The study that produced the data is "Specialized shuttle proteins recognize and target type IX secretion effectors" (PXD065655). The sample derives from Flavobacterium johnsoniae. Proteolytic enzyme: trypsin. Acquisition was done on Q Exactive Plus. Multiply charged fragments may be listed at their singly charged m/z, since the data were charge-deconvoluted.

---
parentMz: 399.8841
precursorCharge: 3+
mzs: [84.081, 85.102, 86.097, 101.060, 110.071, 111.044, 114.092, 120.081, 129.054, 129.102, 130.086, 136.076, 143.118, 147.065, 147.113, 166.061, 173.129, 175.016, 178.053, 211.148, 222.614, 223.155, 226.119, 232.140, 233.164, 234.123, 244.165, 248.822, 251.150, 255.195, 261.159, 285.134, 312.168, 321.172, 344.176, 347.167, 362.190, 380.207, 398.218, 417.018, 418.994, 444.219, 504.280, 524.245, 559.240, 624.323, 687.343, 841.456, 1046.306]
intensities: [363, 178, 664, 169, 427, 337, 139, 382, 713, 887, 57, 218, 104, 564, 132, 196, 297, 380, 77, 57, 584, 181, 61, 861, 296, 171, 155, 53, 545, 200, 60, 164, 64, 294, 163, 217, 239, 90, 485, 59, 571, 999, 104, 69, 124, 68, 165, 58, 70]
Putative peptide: LHFIKDPDGR 99%
Formula: C54H84N16O15 | Precursor error: +0.2 ppm | Matched intensity: 52% | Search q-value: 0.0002 | Order not fixed by the main ion series: K5-D6, G9-R10
Identified fragments:
232.140,y2
347.167,y3
444.219,y4
222.614,y4²⁺
687.343,y6
344.176,y6²⁺
362.190,y9³⁺
251.150,b2
398.218,b3
380.207,b3-H2O
223.155,a2
233.164,internal FI-CO
261.159,internal FI
285.134,internal HF
504.280,internal FIKD
84.081,Imm-K-NH3
86.097,Imm-L/I
110.071,Imm-H
120.081,Imm-F